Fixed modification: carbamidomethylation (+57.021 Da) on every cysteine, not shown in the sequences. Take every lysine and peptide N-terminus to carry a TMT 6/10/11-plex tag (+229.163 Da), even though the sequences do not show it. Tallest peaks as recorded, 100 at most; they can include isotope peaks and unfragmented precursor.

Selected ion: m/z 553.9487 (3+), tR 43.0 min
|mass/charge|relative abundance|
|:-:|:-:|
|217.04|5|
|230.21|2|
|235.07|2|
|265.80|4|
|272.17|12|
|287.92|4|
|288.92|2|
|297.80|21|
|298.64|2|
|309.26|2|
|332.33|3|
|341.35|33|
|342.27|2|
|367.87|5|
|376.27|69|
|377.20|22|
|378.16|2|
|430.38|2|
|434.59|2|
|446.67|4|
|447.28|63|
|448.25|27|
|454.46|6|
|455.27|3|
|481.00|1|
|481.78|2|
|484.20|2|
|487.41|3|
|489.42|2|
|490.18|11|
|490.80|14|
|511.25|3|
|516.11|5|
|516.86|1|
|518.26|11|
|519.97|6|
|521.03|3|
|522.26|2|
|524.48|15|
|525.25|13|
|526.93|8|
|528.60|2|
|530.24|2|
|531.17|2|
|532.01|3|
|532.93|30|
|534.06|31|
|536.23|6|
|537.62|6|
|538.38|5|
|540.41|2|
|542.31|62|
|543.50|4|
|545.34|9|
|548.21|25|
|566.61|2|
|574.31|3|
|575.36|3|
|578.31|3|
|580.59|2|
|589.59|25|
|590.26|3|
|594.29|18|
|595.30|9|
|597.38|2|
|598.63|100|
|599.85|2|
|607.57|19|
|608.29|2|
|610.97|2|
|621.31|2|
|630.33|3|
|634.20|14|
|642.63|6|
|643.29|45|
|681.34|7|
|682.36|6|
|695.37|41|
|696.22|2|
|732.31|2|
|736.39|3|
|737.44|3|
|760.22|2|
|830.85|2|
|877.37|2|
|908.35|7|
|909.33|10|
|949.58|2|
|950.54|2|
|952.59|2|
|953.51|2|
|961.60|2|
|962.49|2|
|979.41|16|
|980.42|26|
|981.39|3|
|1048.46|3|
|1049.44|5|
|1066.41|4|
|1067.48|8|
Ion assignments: y1+ +K 376.27; y2+ +A 447.28; y3+ +M[Oxidation] 594.29; y3++ 297.80; y4+ +S 681.34; y4++ 341.35; b4+ 736.39; b6+ +GD 908.35; b7+ +A 979.41; b8+ +S 1066.41; b8++ 534.06; b9++ +M[Oxidation] 607.57; b7++ or b2-H2O+ 490.18; y10++ or b10-H2O++ 634.20; precursor-H2O+++ 548.21; y1+ iso1 377.20; y3+ iso1 595.30
Possible peptides: {"YDLDGDASM[Oxidation]AK": "very high, 99%"}
Theoretical neutral mass: 1658.8227 Da; Mass error: +0.9 ppm; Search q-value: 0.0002; Protein match: Serine/threonine-protein kinase TBK1 (TBK1, Q9UHD2); Protein positions: 406-416; Protein's organism: Homo sapiens; Measured neutral mass: 1658.824 Da; Order not fixed by the main ion series: Y1-D4, G5-D6

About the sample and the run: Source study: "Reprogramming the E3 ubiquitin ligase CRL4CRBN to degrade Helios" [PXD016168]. Origin (species): Homo sapiens. Sample conditions: run type: fraction series; strain: Jurkat; material: cells; health: T-cell acute lymphoblastic leukemia cell line; time: 4 hours; tmt channels: vehicle (DMSO) x3, ALV1 1 µM, ALV2 1 µM; fraction: 1. Proteins were proteolysed with trypsin. Instrument: Orbitrap Fusion Lumos; fragmentation: CID. Fragment tolerance: 0.5 m/z.